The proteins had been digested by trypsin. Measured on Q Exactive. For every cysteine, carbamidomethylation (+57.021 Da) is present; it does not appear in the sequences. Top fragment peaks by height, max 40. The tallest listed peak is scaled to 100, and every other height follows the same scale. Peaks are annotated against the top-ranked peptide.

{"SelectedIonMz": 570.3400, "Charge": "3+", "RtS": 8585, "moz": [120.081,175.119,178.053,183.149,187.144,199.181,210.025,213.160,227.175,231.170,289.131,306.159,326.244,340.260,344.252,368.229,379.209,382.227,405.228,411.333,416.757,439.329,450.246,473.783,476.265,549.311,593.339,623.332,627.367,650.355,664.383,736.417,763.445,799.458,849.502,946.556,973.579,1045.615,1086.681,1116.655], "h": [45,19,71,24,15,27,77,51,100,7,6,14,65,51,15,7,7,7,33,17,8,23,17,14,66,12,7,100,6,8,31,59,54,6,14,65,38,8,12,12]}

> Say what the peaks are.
[(120.081, "immonium F"), (175.119, "y1"), (187.144, "a2"), (199.181, "internal LL-CO"), (227.175, "internal LL"), (289.131, "y2-NH3"), (306.159, "y2"), (379.209, "internal AVAH"), (382.227, "b8^2+"), (405.228, "y3"), (473.783, "y8^2+"), (476.265, "y4"), (593.339, "b6"), (623.332, "y5"), (627.367, "y11^2+"), (664.383, "b7"), (736.417, "y6"), (763.445, "b8"), (849.502, "y7"), (946.556, "y8"), (973.579, "b10"), (1045.615, "y9"), (1116.655, "y10")]

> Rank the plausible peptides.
{"LTAVAHAVPLLFAVMR": 0.90}